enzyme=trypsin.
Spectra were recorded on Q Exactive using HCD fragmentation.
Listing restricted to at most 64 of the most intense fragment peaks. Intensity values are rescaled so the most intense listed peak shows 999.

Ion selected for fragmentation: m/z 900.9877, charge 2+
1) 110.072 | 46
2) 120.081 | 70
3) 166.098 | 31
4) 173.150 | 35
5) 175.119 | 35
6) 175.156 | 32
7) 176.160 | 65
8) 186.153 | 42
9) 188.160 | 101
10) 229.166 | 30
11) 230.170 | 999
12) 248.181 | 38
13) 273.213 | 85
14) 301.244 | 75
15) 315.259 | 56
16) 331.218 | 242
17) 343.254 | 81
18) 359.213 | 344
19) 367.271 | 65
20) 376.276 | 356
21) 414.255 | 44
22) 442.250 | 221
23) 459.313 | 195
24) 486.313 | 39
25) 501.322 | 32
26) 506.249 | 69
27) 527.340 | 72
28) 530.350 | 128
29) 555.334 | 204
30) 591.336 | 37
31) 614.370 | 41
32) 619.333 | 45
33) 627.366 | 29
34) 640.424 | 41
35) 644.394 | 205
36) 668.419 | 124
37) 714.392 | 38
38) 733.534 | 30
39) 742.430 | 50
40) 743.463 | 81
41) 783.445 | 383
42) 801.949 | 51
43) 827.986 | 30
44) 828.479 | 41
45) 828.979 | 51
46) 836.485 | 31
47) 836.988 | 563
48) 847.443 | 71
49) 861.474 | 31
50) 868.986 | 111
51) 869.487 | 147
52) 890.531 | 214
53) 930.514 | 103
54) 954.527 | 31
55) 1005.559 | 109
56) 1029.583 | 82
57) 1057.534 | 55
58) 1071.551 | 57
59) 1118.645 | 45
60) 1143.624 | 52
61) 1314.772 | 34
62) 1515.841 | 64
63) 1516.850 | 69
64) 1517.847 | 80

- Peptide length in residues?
  The peptide has 11 residues.

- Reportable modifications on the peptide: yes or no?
  Yes, this peptide carries a TMT 6/10/11-plex tag on the N-terminus, oxidation on M2, oxidation on M10 and a TMT 6/10/11-plex tag on K11.

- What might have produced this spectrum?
  [TMT6plex]-EM[Oxidation]LLDFVNAM[Oxidation]K[TMT6plex], 99%

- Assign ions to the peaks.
  230.170 (cleaved tag); 783.445 (b5-CH4SO+); 376.276 (y1+); 359.213 (b1+); 331.218 (a1+); 442.250 (b2-CH4SO+); 890.531 (y6-CH4SO+); 644.394 (y4-CH4SO+); 555.334 (b3-CH4SO+); 459.313 (y2-CH4SO+); 869.487 (precursor-CH4SO++ iso1); 530.350 (y3-CH4SO+); 668.419 (b4-CH4SO+); 868.986 (precursor-CH4SO++); 1005.559 (y7-CH4SO+); 930.514 (b6-CH4SO+); 1029.583 (b7-CH4SO+); 743.463 (y5-CH4SO+); 847.443 (b5+); 120.081 (immonium F); 506.249 (b2+); 1143.624 (b8-CH4SO+); 619.333 (b3+); 1118.645 (y8-CH4SO+); 591.336 (a3+); 954.527 (y6+)

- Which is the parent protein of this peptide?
  Leiomodin-3 (Lmod3, E9QA62), residues 280 to 290.

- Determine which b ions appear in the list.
  b1, b2, b3 and b5.